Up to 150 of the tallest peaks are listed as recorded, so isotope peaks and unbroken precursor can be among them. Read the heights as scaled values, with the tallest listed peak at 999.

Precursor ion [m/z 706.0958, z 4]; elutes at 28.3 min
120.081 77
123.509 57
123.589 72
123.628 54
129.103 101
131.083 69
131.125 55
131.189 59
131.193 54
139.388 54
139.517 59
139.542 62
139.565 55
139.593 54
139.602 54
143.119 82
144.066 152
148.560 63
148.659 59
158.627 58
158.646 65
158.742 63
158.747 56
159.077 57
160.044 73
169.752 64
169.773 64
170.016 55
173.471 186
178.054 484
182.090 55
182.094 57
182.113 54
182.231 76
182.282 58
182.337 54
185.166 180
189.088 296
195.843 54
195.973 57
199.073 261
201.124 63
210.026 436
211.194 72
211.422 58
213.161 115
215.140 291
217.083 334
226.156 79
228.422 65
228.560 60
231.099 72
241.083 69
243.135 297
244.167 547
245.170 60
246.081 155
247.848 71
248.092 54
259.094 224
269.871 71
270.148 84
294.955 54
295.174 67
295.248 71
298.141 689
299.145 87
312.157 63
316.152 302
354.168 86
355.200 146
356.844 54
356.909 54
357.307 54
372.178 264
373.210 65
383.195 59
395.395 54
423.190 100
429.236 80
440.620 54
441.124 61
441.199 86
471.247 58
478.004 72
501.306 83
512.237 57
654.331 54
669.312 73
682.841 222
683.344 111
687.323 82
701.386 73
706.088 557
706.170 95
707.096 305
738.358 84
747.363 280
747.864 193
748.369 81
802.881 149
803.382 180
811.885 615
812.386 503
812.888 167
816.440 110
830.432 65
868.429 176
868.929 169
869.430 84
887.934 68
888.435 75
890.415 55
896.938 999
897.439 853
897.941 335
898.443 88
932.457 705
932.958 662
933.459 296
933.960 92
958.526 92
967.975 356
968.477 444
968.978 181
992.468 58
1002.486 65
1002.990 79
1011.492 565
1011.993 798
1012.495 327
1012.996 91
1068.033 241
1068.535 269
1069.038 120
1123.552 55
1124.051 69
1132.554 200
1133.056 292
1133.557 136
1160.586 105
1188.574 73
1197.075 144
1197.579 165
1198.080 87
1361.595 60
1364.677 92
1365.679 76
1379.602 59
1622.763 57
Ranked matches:
- DTVIEELSAAGIEEGFSDKEAEKEPK [0.99]
Elemental formula: C121H193N29O48
Theoretical neutral mass: 2820.3553 Da
Mass error: -0.4 ppm
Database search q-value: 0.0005
Protein: Small ribosomal subunit protein bS6 (RpsF, Q1Q7G9)
Protein positions: 93-118
Protein's organism: Kuenenia stuttgartiensis
Precursor neutral mass: 2820.354 Da
Order not fixed by the main ion series: D1-T2, S17-D18, A21-E22, P25-K26
Annotation: y16++ (896.938), y16++ M+1 (897.439), y19++ M+1 (1011.993), y17++ (932.457), b3-H2O+ (298.141), y17++ M+1 (932.958), y14++ (811.885), y19++ (1011.492), y2+ (244.167), y14++ M+1 (812.386), y18++ M+1 (968.477), y18++ (967.975), y16++ M+2 (897.941), b2+ (217.083), y19++ M+2 (1012.495), b3+ (316.152), internal IE (243.135), a2+ (189.088), y17++ M+2 (933.459), y21++ M+1 (1133.056), internal IE-CO (215.140), y13++ (747.363), y20++ M+1 (1068.535), internal IEE (372.178), b2-H2O+ (199.073), y20++ (1068.033), internal EE (259.094), y12++ (682.841), y21++ (1132.554), y13++ M+1 (747.864), y18++ M+2 (968.978), internal VI-CO (185.166), y14-H2O++ M+1 (803.382), y15++ (868.429), y15++ M+1 (868.929), y14++ M+2 (812.888), y22++ M+1 (1197.579), y14-H2O++ (802.881), y3-H2O+ (355.200), y22++ (1197.075), y21++ M+2 (1133.557), y20++ M+2 (1069.038), internal VI (213.161), y12++ M+1 (683.344), y10+ (1160.586), y1-H2O+ (129.103), y8+ (958.526), y12+ (1364.677), y17++ M+3 (933.960), y19++ M+3 (1012.996), y16++ M+3 (898.443), y22++ M+2 (1198.080), b3-H2O+ M+1 (299.145), internal IEE-H2O (354.168), y13-H2O++ (738.358), y15++ M+2 (869.430), y4+ (501.306), b6+ (687.323), y13++ M+2 (748.369), b4+ (429.236), y2-H2O+ (226.156), y19-H2O++ M+1 (1002.990), Imm-F (120.081), y12+ M+1 (1365.679), y16-H2O++ M+1 (888.435), y6+ (701.386), y22-NH3++ (1188.574), b6-H2O+ (669.312), internal EE-CO (231.099), internal EE-H2O (241.083), internal SA-CO (131.083), y21-H2O++ M+1 (1124.051), y16-H2O++ (887.934), y3+ (373.210), y7+ (830.432), y19-H2O++ (1002.486), internal TV (201.124), y2+ M+1 (245.170), internal VIEE (471.247), internal SA (159.077), y14+ (1622.763), y21-H2O++ (1123.552), y11++ (654.331)

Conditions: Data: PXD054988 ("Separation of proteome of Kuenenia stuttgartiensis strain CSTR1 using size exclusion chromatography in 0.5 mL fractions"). The biological source of the sample is Candidatus Kuenenia stuttgartensis. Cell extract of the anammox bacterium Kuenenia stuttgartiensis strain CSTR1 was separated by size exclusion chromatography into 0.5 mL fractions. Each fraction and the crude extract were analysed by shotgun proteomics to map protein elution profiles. Conditions of this sample: run type: fraction series; strain: CSTR1; material: cell extract; extract: size exclusion fraction F17 (0.5 mL); fraction: F17. The digesting enzyme was trypsin. Measured on Orbitrap Fusion (HCD).